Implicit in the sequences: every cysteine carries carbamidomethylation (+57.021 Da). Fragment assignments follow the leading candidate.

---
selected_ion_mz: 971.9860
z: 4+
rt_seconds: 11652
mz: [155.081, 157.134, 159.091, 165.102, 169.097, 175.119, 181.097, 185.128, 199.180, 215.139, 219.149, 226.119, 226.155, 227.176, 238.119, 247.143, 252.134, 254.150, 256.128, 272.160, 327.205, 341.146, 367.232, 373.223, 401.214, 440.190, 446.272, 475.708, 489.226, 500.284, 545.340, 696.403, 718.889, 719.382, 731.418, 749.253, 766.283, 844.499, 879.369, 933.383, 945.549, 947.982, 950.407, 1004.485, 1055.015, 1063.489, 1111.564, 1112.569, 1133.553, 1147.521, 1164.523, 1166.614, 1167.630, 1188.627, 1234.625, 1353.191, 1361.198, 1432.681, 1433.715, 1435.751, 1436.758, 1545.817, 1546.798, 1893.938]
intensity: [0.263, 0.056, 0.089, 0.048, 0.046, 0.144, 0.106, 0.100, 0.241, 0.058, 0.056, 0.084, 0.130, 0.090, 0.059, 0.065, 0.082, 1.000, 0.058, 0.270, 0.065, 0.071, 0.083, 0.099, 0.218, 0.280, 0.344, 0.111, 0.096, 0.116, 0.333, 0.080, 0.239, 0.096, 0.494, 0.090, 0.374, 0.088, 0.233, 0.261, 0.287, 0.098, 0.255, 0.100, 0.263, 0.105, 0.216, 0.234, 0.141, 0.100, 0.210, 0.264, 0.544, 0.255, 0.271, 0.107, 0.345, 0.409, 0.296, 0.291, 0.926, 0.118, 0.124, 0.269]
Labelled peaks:
  175.119 y1
  446.272 y4
  545.340 y5
  731.418 y6
  844.499 y7
  945.549 y8
  1188.627 y10
  1432.681 y12
  1545.817 y13
  1893.938 y16
  1004.485 y17^2
  1055.015 y18^2
  1111.564 y19^2
  1234.625 y21^2
  1361.198 y24^2
  766.283 b6
  879.369 b7
  950.407 b8
  1063.489 b9
  1164.523 b10
  749.253 b6-NH3
  933.383 b8-NH3
  1147.521 b10-NH3
  155.081 internal PG
  157.134 internal IA-CO
  185.128 internal IA
  215.139 internal IT
  219.149 internal VF-CO
  238.119 internal TPG-H2O
  247.143 internal VF
  254.150 internal PGV
  256.128 internal TPG
  272.160 internal GTI
  401.214 internal TLW
  500.284 internal TLWV
  159.091 imm(W)
Top candidate: FQM(ox)NDNIAITPGVFVITNPNHIEDNETLWVGTIR
Assignment confidence: 0.99
PTMs: oxidation on M3
Molecular formula: C173H266N46O54S
Intensity explained: 61%
Bond coverage: 19 of 33
Measured neutral mass: 3883.915 Da

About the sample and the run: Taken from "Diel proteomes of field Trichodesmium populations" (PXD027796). Recorded for this sample: organism: Trichodesmium; material: colonies of mixed morphology; setting: open ocean surface, subtropical Atlantic; extract: SDS protein extract, tryptic digest. Digestion of the proteins employed trypsin. The instrument was Q Exactive HF.